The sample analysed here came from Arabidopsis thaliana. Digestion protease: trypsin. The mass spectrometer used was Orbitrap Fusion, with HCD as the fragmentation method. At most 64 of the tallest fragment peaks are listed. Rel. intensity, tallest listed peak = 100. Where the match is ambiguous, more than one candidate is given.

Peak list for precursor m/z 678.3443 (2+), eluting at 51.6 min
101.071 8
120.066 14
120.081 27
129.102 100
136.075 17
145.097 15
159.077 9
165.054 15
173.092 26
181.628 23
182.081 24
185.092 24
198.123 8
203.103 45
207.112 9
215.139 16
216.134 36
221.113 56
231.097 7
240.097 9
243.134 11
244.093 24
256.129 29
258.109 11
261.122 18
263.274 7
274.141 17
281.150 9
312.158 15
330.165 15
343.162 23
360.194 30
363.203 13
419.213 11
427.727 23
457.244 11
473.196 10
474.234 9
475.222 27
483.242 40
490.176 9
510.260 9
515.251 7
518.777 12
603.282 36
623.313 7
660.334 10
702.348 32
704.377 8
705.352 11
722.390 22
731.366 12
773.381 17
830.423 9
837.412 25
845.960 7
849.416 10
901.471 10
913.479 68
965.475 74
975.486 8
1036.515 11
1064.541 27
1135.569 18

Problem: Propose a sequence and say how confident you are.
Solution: FSKPYVDQVATT (confident, 99%)

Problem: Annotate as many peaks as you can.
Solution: b8 at 965.475 | y2 at 221.113 | y2-H2O at 203.103 | b8++ at 483.242 | PYVDQ internal at 603.282 | PYVDQV internal at 702.348 | PYV internal at 360.194 | PYVD internal at 475.222 | Imm-F at 120.081 | b9 at 1064.541 | b7 at 837.412 | VDQ internal at 343.162 | b6 at 722.390 | b10 at 1135.569 | y3-H2O at 274.141 | Imm-Y at 136.075 | y1 at 120.066 | b3 at 363.203 | b7++ at 419.213 | a2 at 207.112 | b8-H2O++ at 474.234 | b6-H2O at 704.377 | Imm-Q at 101.071 | y9-H2O at 975.486 | b5 at 623.313

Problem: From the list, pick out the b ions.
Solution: b3, b5, b6, b7, b8, b9 and b10.